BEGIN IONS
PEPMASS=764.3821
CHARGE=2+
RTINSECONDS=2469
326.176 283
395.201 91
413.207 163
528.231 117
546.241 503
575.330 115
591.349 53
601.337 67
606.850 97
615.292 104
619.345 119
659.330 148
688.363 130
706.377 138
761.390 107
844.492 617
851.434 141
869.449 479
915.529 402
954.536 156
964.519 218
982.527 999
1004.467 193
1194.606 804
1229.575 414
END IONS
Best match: KFETLSYLPDLSD (prob. 90%)
Monoisotopic mass: 1526.7504 Da
Precursor error: -0.5 ppm
Explained intensity: 64%
Backbone bonds with an ion: 5 of 12
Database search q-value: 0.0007
Explained peaks: [(546.241, "y5"), (659.330, "y6"), (619.345, "b5"), (706.377, "b6"), (869.449, "b7"), (982.527, "b8"), (1194.606, "b10"), (528.231, "y5-H2O"), (601.337, "b5-H2O"), (688.363, "b6-H2O"), (851.434, "b7-H2O"), (964.519, "b8-H2O"), (591.349, "a5"), (954.536, "a8"), (413.207, "int. PDLS")]

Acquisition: Organism: Arabidopsis thaliana. Recorded for this sample: strain: Col-0; time: 2.5 weeks growth; medium: soil, 16 hour photoperiod. Protease: trypsin. The mass spectrometer was Q Exactive.